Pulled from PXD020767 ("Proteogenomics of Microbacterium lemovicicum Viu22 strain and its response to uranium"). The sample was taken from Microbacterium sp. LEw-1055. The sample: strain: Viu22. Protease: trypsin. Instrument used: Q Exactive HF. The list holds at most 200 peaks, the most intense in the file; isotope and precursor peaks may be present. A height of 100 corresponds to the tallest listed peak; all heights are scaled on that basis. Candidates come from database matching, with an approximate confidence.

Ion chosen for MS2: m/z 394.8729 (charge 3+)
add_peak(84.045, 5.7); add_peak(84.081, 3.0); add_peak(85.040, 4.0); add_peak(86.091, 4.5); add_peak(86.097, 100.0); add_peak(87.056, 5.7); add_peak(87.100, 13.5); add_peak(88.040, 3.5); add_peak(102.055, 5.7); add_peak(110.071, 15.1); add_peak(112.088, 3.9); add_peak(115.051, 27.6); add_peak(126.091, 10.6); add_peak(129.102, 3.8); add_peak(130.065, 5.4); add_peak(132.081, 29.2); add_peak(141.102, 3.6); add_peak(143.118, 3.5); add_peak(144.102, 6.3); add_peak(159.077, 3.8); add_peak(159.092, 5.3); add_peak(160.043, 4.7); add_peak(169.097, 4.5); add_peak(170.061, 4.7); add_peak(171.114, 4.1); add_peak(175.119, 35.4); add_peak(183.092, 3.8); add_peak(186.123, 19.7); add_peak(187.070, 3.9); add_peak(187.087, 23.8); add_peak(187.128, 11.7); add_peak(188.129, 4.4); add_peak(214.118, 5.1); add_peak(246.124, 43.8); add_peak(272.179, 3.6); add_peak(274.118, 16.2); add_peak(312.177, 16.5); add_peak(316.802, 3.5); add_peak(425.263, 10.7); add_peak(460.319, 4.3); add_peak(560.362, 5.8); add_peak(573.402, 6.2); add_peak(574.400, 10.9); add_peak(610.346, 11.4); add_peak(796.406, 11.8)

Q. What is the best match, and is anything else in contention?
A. SWIGENAIHR 99%

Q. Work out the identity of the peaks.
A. 84.045 Imm-E-H2O, 86.097 Imm-L/I, 87.056 Imm-N, 87.100 Imm-L/I iso1, 102.055 Imm-E, 110.071 Imm-H, 112.088 Imm-R-NH3, 143.118 int IG-CO, 159.077 int GE-CO, 159.092 Imm-W, 171.114 int IG, 175.119 y1+, 187.070 int GE, 246.124 a2+, 274.118 b2+, 312.177 y2+, 425.263 y3+, 610.346 y5+, 796.406 y7+

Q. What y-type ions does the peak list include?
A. y1, y2, y3, y5 and y7.

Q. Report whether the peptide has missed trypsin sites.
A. No missed cleavages.